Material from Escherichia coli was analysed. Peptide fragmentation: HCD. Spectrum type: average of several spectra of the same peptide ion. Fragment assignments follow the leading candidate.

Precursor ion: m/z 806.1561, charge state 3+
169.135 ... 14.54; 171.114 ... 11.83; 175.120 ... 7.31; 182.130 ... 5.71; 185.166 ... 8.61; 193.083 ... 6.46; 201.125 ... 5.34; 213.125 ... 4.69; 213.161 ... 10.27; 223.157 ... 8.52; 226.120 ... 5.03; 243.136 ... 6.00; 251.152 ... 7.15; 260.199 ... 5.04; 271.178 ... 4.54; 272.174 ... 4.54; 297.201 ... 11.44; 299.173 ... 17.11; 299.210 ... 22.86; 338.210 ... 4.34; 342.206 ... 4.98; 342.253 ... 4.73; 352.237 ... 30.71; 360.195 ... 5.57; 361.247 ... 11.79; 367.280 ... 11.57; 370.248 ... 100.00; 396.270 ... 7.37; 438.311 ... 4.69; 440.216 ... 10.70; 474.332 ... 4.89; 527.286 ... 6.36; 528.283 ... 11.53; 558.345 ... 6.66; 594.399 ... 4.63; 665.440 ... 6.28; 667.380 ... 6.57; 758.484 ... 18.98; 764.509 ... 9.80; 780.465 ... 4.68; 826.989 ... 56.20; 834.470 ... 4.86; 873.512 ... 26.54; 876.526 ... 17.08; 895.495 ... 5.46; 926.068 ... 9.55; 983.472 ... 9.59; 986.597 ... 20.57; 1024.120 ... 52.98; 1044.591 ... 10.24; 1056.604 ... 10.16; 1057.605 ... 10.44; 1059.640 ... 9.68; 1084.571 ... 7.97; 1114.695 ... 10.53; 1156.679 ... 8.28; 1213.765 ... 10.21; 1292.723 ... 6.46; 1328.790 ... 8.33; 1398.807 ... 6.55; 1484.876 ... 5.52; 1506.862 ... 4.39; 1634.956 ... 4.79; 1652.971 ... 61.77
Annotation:
171.114  b2+
185.166  VI-CO internal
213.161  VI internal
226.120  PAG internal
260.199  y2+
271.178  AKA internal
299.210  b3+
342.253  a4+
352.237  b4-H2O+
361.247  y3+
370.248  b4+
396.270  KAPV internal
440.216  PAGVD internal
474.332  y4+
665.440  b7+
758.484  y7+
764.509  b8+
826.989  y16++
873.512  y8+
876.526  y17++
986.597  y9+
1024.120  y20++
1059.640  y21++
1114.695  y10+
1213.765  y11+
1328.790  y12+
1484.876  y14+
1634.956  y16-H2O+
1652.971  y16+
Peptide call: VAKAPVVVPAGVDVKIN(deam)GQVITIK
Match probability: 99%
Modified residues: deamidation on N17 | Chemical formula: C111H194N28O31 | Theoretical neutral mass: 2415.4465 Da | Bonds covered: 15 of 23 | Taxon: Escherichia coli